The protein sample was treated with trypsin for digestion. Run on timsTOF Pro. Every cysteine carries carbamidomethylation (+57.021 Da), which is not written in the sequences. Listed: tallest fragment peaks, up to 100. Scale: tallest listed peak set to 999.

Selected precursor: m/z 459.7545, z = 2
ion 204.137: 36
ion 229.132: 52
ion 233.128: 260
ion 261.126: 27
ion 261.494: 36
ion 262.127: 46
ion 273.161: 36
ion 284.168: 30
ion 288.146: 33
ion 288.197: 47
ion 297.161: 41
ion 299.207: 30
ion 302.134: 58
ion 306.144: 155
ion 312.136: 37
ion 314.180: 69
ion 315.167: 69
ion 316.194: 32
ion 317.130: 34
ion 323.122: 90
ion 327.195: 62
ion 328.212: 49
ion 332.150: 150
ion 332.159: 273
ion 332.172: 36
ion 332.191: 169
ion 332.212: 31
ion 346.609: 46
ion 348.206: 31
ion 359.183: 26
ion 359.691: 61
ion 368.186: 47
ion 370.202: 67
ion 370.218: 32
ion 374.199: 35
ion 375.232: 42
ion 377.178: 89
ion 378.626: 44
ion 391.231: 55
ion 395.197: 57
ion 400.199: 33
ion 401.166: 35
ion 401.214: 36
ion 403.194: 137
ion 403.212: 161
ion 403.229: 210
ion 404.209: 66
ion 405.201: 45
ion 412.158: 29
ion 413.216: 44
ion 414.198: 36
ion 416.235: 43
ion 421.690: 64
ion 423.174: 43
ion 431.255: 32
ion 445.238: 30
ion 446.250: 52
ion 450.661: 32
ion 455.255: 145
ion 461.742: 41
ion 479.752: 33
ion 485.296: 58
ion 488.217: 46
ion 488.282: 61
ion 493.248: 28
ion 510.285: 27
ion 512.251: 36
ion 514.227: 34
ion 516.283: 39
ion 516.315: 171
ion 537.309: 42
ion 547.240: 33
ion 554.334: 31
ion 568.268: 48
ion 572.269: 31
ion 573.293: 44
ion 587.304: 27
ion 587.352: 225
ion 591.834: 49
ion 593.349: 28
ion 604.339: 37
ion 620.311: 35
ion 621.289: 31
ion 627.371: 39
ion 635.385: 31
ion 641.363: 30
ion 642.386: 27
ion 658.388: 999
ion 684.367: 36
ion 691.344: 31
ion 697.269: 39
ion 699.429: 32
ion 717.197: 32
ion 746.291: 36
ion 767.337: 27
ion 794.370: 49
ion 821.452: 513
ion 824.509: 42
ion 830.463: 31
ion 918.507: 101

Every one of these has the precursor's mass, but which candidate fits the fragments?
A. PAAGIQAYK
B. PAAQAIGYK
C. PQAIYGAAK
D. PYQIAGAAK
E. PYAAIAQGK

Answer: E (PYAAIAQGK). Matched b and y fragment ions: 2 for A, 2 for B, 3 for C, 4 for D and 11 for E.

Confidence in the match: near certain
Marked peaks: y7 = 658.388; y8 = 821.452; b3 = 332.159; a2 = 233.128; y6 = 587.352; y4 = 403.229; y5 = 516.315; y3 = 332.191; internal YAA = 306.144; b4 = 403.194; precursor = 918.507; y3-18 = 314.180; y3-17 = 315.167; b5 = 516.283; y2 = 204.137; y7-17 = 641.363; b2 = 261.126